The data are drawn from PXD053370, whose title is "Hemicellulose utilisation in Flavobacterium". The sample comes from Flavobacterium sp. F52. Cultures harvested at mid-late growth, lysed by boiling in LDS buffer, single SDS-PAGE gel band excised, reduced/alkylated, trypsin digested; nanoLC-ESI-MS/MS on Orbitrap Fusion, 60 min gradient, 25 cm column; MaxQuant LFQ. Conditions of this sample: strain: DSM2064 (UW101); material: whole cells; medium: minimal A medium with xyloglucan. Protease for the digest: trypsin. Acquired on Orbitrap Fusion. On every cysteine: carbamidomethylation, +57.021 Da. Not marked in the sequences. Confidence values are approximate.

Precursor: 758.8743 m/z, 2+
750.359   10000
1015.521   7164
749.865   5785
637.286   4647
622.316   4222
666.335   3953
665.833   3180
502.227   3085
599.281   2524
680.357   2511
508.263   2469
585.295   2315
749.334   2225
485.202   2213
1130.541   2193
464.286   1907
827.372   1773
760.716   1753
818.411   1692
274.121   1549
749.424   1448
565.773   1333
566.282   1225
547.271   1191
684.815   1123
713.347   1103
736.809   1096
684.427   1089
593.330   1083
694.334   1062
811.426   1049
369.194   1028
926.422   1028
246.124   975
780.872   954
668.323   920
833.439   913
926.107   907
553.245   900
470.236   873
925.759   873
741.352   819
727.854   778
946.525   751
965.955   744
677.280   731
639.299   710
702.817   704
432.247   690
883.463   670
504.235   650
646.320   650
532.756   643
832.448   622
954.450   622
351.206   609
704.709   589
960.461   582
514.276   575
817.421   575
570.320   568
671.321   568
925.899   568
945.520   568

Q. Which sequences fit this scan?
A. WSIDPTHSEIGFK, probability 0.99

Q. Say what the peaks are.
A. 750.359 (precursor-NH3²⁺) | 1015.521 (y9) | 749.865 (precursor-H2O²⁺) | 622.316 (y11²⁺) | 666.335 (y12²⁺ 13C) | 665.833 (y12²⁺) | 502.227 (b4) | 599.281 (b5) | 680.357 (y6) | 508.263 (y9²⁺) | 1130.541 (y10) | 464.286 (y4) | 274.121 (b2) | 565.773 (y10²⁺) | 593.330 (y5) | 369.194 (b3-H2O) | 246.124 (a2) | 351.206 (y3) | 817.421 (y7)

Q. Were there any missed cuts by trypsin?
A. There are none.

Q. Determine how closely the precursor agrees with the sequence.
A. -1.2 ppm, based on a calculated m/z of 758.8752.

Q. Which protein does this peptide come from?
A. Protein YceI (yceI_1, A0AAC9GH56, Flavobacterium anhuiense), residues 6 to 18; the same sequence is also encoded elsewhere (other genes: 2).